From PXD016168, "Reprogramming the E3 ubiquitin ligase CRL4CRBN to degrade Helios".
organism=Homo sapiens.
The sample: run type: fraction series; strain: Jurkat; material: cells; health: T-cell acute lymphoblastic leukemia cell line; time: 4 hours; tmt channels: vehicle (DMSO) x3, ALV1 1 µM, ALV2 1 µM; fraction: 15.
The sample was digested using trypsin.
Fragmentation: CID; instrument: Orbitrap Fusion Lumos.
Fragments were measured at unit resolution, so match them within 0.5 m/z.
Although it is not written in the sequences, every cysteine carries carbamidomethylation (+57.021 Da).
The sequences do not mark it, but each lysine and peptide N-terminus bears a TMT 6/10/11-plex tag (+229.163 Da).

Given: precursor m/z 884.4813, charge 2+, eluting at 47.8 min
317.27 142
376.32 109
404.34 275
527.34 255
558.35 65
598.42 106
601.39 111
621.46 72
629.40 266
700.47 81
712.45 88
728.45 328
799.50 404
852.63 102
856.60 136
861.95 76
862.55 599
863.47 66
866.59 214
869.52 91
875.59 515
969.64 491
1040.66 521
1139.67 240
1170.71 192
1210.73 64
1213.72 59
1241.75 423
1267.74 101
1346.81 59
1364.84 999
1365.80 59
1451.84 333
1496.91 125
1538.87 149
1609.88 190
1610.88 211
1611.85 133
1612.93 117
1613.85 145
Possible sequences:
  SSPGAVAGLSNAPGTPR: 99%
Intensity explained: 75%
Cleavages seen: 11 of 16
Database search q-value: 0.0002
Species: Homo sapiens
Neutral mass: 1766.948 Da
Peak identities: 317.27 b1, 376.32 a2, 404.34 b2, 527.34 y5, 558.35 b4, 598.42 y6, 601.39 a5, 629.40 b5, 700.47 a6, 712.45 y7, 728.45 b6, 799.50 y8 or b7, 856.60 b8, 875.59 precursor-H2O(2+), 969.64 y10 or b9, 1040.66 y11, 1139.67 y12, 1170.71 b11, 1210.73 y13, 1213.72 a12, 1241.75 b12, 1267.74 y14, 1346.81 y15-H2O, 1364.84 y15, 1365.80 y15 13C, 1451.84 y16, 1496.91 b15